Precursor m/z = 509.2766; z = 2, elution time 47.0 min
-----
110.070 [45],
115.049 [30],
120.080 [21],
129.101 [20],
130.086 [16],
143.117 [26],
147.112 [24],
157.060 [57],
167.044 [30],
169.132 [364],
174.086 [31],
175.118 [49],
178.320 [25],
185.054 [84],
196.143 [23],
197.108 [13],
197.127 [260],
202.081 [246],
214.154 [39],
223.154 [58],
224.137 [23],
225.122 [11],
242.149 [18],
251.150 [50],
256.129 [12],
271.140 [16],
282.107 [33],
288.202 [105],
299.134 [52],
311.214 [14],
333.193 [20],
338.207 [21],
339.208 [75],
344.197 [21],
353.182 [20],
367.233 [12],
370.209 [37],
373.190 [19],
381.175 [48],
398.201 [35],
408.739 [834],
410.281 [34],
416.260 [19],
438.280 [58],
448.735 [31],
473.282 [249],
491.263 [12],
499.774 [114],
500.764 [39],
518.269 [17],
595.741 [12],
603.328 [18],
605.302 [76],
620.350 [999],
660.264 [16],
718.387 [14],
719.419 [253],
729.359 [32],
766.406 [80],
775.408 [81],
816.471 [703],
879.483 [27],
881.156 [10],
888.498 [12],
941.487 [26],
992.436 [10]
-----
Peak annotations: 175.118 (y1); 288.202 (y2); 416.260 (y3); 473.282 (y4); 620.350 (y5); 719.419 (y6); 816.471 (y7); 408.739 (y7++); 202.081 (b2); 299.134 (b3); 398.201 (b4); 603.328 (y5-NH3); 185.054 (b2-NH3); 282.107 (b3-NH3); 381.175 (b4-NH3); 174.086 (a2); 271.140 (a3); 370.209 (a4); 500.764 (p-NH3++); 169.132 (internal-PV-CO); 197.127 (internal-PV); 214.154 (internal-QL-CO); 242.149 (internal-QL); 344.197 (internal-PVF); 120.080 (F immonium)
Peptide call: SNPVFGQLR
Estimated confidence: almost certain
Molecular formula: C45H72N14O13; Matched intensity: 78%; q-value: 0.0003; Order taken from the database: S1-N2

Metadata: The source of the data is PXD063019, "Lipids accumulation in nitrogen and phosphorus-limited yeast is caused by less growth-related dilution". Species listed for the study: Yarrowia lipolytica and Rhodotorula toruloides. Recorded for this sample: strain: IFO0880; material: cells; method: label-free data-dependent acquisition, Orbitrap Fusion Lumos. The digesting enzyme was trypsin. Acquired with HCD fragmentation.